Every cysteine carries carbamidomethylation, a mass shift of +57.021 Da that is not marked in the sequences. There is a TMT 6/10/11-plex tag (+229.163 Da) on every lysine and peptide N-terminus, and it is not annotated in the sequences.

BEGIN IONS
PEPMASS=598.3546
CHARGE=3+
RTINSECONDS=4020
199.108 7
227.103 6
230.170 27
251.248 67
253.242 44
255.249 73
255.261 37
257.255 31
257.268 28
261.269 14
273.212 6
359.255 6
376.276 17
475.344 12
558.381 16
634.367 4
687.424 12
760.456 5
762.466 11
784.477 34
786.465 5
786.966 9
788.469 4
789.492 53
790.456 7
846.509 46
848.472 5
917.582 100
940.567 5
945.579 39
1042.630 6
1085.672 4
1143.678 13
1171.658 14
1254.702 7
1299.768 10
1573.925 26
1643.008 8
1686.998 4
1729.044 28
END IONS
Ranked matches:
- SKDGVPEM(ox)VK - near certain
Modifications: oxidation on M8
Precursor error: +2.6 ppm
Matched intensity: 45%
Bond coverage: 6 of 9
Precursor neutral mass: 1792.042 Da
Order not fixed by the main ion series: S1-D3, E7-M8
Annotation: a5 917.582; b3 789.492; b4 846.509; b5 945.579; y5-CH4SO 784.477; intact tag 230.170; y1 376.276; y3-CH4SO 558.381; y2 475.344; y4-CH4SO 687.424; b8-CH4SO 1254.702; b6 1042.630; y7-CH4SO 940.567; y5 848.472

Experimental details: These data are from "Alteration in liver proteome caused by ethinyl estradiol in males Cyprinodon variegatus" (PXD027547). The material is from Cyprinodon variegatus. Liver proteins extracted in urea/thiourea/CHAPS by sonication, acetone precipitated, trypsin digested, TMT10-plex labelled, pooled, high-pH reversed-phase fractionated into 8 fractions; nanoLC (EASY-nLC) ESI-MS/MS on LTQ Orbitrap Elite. Experimental condition: run type: fraction series; material: liver; sex: male; TMT mix: 5 ethinyl estradiol 100 ng/L pools and 5 solvent control (DMSO) pools; time: 7 days exposure. Cleaved with trypsin. Acquisition was done on LTQ Orbitrap Elite.